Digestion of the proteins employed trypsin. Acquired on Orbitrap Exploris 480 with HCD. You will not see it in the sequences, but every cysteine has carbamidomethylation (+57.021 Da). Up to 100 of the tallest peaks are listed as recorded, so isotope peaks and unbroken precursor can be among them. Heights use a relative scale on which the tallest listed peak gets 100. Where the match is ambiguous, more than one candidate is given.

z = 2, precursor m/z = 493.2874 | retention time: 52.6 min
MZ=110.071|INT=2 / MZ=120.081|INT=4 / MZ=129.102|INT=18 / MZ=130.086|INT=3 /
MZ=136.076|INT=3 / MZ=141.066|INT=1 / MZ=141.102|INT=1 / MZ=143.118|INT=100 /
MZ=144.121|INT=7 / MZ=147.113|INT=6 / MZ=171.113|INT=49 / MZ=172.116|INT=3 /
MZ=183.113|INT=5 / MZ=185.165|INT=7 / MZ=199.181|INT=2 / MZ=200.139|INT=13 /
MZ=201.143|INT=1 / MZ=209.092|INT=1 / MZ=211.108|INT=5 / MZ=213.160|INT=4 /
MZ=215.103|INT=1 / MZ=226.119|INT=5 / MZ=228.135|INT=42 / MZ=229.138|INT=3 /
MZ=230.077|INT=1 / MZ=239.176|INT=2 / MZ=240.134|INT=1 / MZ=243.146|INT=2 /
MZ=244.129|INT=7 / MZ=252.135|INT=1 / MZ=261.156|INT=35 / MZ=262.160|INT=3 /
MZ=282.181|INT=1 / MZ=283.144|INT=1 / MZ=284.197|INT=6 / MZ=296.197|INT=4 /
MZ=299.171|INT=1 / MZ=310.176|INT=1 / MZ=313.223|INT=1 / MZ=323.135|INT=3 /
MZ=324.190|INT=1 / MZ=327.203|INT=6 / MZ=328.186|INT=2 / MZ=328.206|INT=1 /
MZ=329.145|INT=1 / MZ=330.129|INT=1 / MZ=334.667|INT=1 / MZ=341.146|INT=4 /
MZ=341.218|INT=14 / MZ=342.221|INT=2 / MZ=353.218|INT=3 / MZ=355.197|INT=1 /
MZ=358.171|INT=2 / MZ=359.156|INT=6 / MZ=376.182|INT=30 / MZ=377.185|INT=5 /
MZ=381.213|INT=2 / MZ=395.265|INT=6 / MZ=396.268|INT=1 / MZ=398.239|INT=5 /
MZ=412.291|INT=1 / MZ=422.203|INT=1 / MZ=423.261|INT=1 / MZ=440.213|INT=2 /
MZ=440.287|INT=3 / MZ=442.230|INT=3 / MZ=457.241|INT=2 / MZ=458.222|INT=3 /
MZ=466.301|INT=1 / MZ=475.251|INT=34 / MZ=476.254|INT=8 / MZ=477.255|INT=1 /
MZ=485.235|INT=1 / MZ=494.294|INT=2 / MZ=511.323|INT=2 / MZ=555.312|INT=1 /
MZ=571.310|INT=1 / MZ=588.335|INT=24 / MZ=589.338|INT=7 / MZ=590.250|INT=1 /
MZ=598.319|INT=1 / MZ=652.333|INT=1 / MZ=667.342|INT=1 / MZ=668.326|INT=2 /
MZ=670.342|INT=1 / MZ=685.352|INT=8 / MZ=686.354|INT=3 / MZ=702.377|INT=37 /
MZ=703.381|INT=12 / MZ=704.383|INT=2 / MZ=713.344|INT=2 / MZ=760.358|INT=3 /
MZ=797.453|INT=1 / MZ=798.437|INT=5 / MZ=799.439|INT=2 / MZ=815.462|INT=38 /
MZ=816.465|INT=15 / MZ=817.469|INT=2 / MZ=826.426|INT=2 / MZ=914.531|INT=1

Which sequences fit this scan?
AVLNIVDNK
Match confidence: 99%

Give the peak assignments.
129.102 y1-H2O; 130.086 y1-NH3; 143.118 a2; 144.121 a2 isotope; 147.113 y1; 171.113 b2; 172.116 b2 isotope; 185.165 int. VL-CO; 200.139 int. LN-CO; 201.143 int. LN-CO isotope; 213.160 int. VL; 215.103 int. VD; 228.135 int. LN; 229.138 int. LN isotope; 230.077 int. DN; 243.146 y2-H2O; 244.129 y2-NH3; 261.156 y2; 262.160 y2 isotope; 284.197 b3; 327.203 int. VLN; 328.186 int. IVD; 328.206 int. VLN isotope; 329.145 int. VDN; 341.218 int. LNI; 342.221 int. LNI isotope; 358.171 y3-H2O; 359.156 y3-NH3; 376.182 y3; 377.185 y3 isotope; 381.213 b4-NH3; 398.239 b4; 440.287 int. VLNI; 442.230 int. NIVD; 457.241 y4-H2O; 458.222 y4-NH3; 475.251 y4; 476.254 y4 isotope; 477.255 y4 2nd isotope; 511.323 b5; 571.310 y5-NH3; 588.335 y5; 589.338 y5 isotope; 685.352 y6-NH3; 686.354 y6-NH3 isotope; 702.377 y6; 703.381 y6 isotope; 704.383 y6 2nd isotope; 797.453 y7-H2O; 798.437 y7-NH3; 799.439 y7-NH3 isotope; 815.462 y7; 816.465 y7 isotope; 817.469 y7 2nd isotope; 914.531 y8

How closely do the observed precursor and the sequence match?
The theoretical m/z is 493.2875, which gives an error of -0.2 ppm.

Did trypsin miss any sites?
Zero.

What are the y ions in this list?
y1, y2, y3, y4, y5, y6, y7 and y8.